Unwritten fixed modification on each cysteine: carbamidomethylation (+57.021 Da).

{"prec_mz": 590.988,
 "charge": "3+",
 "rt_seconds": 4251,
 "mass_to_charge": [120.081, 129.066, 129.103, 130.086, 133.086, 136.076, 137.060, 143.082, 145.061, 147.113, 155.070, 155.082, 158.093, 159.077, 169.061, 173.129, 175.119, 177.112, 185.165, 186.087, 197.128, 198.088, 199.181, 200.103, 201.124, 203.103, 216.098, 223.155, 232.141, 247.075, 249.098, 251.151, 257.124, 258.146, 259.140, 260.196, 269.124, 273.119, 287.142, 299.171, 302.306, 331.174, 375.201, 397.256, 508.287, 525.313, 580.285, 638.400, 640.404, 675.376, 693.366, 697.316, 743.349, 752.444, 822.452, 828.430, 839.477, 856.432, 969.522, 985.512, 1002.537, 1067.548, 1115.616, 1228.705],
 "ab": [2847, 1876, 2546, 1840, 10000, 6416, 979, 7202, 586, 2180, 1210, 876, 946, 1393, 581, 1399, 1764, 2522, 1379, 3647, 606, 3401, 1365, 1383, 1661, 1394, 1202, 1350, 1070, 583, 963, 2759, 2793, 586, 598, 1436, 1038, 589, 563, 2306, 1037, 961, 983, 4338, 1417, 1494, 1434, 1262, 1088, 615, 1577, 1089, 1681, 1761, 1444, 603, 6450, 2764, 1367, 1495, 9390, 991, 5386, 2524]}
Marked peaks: y1+ +K = 147.113; y2+ +L = 260.196; y3+ +H = 397.256; y4+ +Q = 525.313; y5+ +L = 638.400; y6+ +N = 752.444; y7+ +S = 839.477; y8+ +Y = 1002.537; y9+ +L = 1115.616; y10+ +L = 1228.705; b2+ +AA = 143.082; b3+ +G = 200.103; y1-H2O+ = 129.103; y1-NH3+ = 130.086; y4-NH3+ = 508.287; y7-NH3+ = 822.452; y8-NH3+ = 985.512; b4-H2O+ = 269.124; int(AG) = 129.066; int(GS) = 145.061; int(GQ-CO) = 158.093; int(SA) = 159.077; int(GQ) = 186.087; int(AGS-H2O) = 198.088; int(AGS) = 216.098; int(HL-CO) = 223.155; int(HL) = 251.151; int(AGQ) = 257.124; int(GSAG) = 273.119; int(GQL) = 299.171; imm(Y) = 136.076
Peptide: AAGSAGQLLYSNLQHLK, 99%
Modifications: none; Elemental formula: C78H127N23O24; Theoretical neutral mass: 1769.9424 Da; Intensity explained: 63%; Backbone bonds with an ion: 12 of 16; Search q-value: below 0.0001; Organism: Mus musculus; Residues the ladder does not order: S4-Q7

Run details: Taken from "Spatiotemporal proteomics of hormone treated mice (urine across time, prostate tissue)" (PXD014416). Sample from Mus musculus. Recorded for this sample: material: prostate; treatment: untreated; time: 8 weeks. Enzymatic digestion was performed using trypsin. Acquisition details: instrument Q Exactive, fragmentation HCD.